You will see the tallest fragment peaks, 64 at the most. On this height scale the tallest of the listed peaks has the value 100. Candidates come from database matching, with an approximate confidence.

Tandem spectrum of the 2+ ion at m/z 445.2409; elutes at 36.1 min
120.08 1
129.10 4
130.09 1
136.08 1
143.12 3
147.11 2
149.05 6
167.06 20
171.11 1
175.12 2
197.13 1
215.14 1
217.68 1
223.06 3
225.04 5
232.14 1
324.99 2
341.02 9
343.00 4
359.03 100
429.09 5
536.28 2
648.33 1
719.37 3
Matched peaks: 175.12 y1 +R | 232.14 y2 +G | 648.33 y6 | 719.37 y7 +A | 171.11 b2 +AV | 143.12 a2
First choice: AVATSLDGR - strong
Chemical formula: C36H64N12O14 | Error: +0.8 ppm | Intensity explained: 6% | Cleavages seen: 4 of 8 | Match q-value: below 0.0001 | Protein: Serine/threonine-protein kinase WNK2 (WNK2, Q9Y3S1) | Residues: 185-193 | Protein's organism: Homo sapiens | Stretches of unproven order: A1-V2, T4-D7

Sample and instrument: This sample is of Homo sapiens origin. Recorded for this sample: material: brain tissue; clinical group: idiopathic Parkinson's disease. The protein sample was treated with trypsin for digestion. MS/MS on Q Exactive HF, fragmentation by HCD.